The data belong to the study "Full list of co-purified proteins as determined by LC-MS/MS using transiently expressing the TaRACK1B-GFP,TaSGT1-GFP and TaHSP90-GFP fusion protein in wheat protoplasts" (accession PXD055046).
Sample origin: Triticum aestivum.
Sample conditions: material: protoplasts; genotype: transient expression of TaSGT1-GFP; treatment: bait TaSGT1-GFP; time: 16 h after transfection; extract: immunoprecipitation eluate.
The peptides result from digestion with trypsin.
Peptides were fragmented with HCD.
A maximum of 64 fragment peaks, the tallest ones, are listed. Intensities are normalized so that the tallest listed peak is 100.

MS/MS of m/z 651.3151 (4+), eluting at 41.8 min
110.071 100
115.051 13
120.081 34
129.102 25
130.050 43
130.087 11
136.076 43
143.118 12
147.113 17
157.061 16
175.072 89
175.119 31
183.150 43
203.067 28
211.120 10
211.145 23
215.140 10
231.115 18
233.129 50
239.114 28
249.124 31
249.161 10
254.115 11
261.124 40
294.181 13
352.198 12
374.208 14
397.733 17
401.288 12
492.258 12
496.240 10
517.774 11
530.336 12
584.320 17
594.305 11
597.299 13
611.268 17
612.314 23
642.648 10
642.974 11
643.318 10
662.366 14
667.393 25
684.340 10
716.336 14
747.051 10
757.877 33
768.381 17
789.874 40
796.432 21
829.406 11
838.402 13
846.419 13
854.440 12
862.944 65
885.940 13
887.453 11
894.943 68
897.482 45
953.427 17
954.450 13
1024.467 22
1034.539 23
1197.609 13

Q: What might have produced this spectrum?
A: DSPYLTHPIFSM(ox)YHTEHELLR - secure

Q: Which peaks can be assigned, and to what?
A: y1 175.119 | y3 401.288 | y4 530.336 | y5 667.393 | y6 796.432 | y7 897.482 | y8 1034.539 | y8++ 517.774 | y9 1197.609 | y11++ 716.336 | y12++ 789.874 | y13++ 846.419 | y14++ 894.943 | y15+++ 642.648 | y18+++ 768.381 | b2 203.067 | y11-CH4SO++ 684.340 | y12-CH4SO++ 757.877 | y14-CH4SO++ 862.944 | y14-H2O++ 885.940 | a2 175.072 | internal-PI-CO 183.150 | internal-TH-CO 211.120 | internal-PI 211.145 | internal-LT 215.140 | internal-PY-CO 233.129 | internal-TH 239.114 | internal-PY 261.124 | internal-LTH 352.198 | internal-PYL 374.208 | internal-PYLTH 612.314 | imm(H) 110.071 | imm(F) 120.081 | imm(Y) 136.076

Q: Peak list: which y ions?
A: y1, y3, y4, y5, y6, y7, y8, y9, y11, y12, y13, y14, y15 and y18.

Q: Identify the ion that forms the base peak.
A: That peak, m/z 110.071, is imm(H): the immonium ion of histidine.

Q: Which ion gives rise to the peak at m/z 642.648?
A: m/z 642.648 corresponds to y15+++, i.e. the last 15 residues (HPIFSMYHTEHELLR), charge 3+.

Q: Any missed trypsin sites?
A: It has none.